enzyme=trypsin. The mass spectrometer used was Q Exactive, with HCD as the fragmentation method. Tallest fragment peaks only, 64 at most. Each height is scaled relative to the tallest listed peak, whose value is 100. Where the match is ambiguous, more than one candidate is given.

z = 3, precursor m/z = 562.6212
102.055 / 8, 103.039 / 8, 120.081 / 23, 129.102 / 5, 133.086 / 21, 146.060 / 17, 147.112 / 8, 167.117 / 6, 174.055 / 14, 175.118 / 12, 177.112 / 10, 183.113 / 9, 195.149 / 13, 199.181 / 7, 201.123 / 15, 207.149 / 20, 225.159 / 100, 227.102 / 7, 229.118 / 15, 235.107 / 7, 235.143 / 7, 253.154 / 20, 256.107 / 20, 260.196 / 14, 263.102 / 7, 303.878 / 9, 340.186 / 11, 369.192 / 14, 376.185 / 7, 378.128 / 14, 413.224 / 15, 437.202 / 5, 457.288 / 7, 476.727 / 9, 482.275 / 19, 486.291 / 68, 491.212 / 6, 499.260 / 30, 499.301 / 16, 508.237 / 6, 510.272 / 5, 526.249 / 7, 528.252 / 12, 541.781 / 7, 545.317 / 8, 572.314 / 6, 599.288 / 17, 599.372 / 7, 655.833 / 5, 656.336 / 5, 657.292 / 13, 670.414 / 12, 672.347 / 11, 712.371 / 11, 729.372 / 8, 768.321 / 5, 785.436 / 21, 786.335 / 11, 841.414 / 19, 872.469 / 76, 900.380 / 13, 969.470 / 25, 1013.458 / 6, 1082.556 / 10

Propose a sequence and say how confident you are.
{"LN[+0.9840]FDLIQELSHEAR": "98%"}

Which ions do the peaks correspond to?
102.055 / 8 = immonium E, 103.039 / 8 = unassigned, 120.081 / 23 = immonium F, 129.102 / 5 = unassigned, 133.086 / 21 = unassigned, 146.060 / 17 = unassigned, 147.112 / 8 = unassigned, 167.117 / 6 = unassigned, 174.055 / 14 = unassigned, 175.118 / 12 = y1, 177.112 / 10 = unassigned, 183.113 / 9 = unassigned, 195.149 / 13 = unassigned, 199.181 / 7 = unassigned, 201.123 / 15 = a2, 207.149 / 20 = unassigned, 225.159 / 100 = unassigned, 227.102 / 7 = unassigned, 229.118 / 15 = b2, 235.107 / 7 = unassigned, 235.143 / 7 = unassigned, 253.154 / 20 = unassigned, 256.107 / 20 = unassigned, 260.196 / 14 = unassigned, 263.102 / 7 = unassigned, 303.878 / 9 = unassigned, 340.186 / 11 = unassigned, 369.192 / 14 = unassigned, 376.185 / 7 = b3, 378.128 / 14 = int. N[+0.9840]FD, 413.224 / 15 = unassigned, 437.202 / 5 = unassigned, 457.288 / 7 = unassigned, 476.727 / 9 = y8-NH3^2, 482.275 / 19 = unassigned, 486.291 / 68 = unassigned, 491.212 / 6 = b4, 499.260 / 30 = unassigned, 499.301 / 16 = unassigned, 508.237 / 6 = unassigned, 510.272 / 5 = unassigned, 526.249 / 7 = unassigned, 528.252 / 12 = unassigned, 541.781 / 7 = y9^2, 545.317 / 8 = unassigned, 572.314 / 6 = unassigned, 599.288 / 17 = y5, 599.372 / 7 = unassigned, 655.833 / 5 = y11^2, 656.336 / 5 = b11^2, 657.292 / 13 = unassigned, 670.414 / 12 = unassigned, 672.347 / 11 = unassigned, 712.371 / 11 = y6, 729.372 / 8 = y12^2, 768.321 / 5 = unassigned, 785.436 / 21 = unassigned, 786.335 / 11 = unassigned, 841.414 / 19 = y7, 872.469 / 76 = unassigned, 900.380 / 13 = unassigned, 969.470 / 25 = y8, 1013.458 / 6 = unassigned, 1082.556 / 10 = y9

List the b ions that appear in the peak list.
b2, b3, b4 and b11.

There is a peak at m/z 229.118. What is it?
m/z 229.118 is b2: the first 2 residues (LN), charge 1+.